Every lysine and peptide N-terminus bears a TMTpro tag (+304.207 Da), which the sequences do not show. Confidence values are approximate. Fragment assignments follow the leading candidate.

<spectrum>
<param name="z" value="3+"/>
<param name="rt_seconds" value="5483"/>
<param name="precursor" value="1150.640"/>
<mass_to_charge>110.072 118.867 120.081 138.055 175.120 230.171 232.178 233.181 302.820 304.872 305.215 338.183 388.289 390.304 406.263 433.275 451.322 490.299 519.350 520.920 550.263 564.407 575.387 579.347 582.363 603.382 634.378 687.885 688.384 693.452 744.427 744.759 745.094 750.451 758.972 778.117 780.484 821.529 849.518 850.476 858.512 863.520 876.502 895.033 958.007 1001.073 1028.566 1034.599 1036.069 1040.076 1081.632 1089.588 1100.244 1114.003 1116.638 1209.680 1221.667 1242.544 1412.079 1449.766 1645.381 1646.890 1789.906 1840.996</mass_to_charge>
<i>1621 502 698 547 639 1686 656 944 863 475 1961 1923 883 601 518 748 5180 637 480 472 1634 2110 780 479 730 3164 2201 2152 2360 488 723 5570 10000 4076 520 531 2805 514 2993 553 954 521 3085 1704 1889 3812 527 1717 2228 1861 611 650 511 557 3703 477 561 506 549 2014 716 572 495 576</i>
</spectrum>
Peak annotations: 451.322 y1 +K, 564.407 y2 +L, 693.452 y3 +E, 780.484 y4 +S, 1081.632 y7 +GMI, 1209.680 y8 +Q, 895.033 y10++ +KF, 1001.073 y12++ +PD, 433.275 b2 +GA, 490.299 b3 +G, 603.382 b4 +L, 750.451 b5 +F, 849.518 b6 +V, 1034.599 b8 +GQ, 1449.766 b13, 575.387 a4, 821.529 a6, 120.081 immonium F, 305.215 cleaved tag
What it could be:
- GAGLFVGQAGTADPDKFQGMISELK: 99%
Modifications: only the fixed ones
Calculated mass: 3448.8846 Da
Share of listed intensity explained: 38%
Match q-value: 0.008
Protein: Collagen alpha-1(XVIII) chain (Col18a1, P39061)
Location: 651-675
Protein's organism: Mus musculus
Precursor neutral mass: 3448.898 Da

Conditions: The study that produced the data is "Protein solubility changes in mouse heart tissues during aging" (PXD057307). Material from Mus musculus was analysed. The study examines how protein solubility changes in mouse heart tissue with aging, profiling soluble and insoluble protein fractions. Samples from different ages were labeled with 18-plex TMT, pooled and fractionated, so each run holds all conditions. Sample conditions: material: heart tissue; fraction: 31. The protease used was trypsin. Acquired on Q Exactive HF with HCD.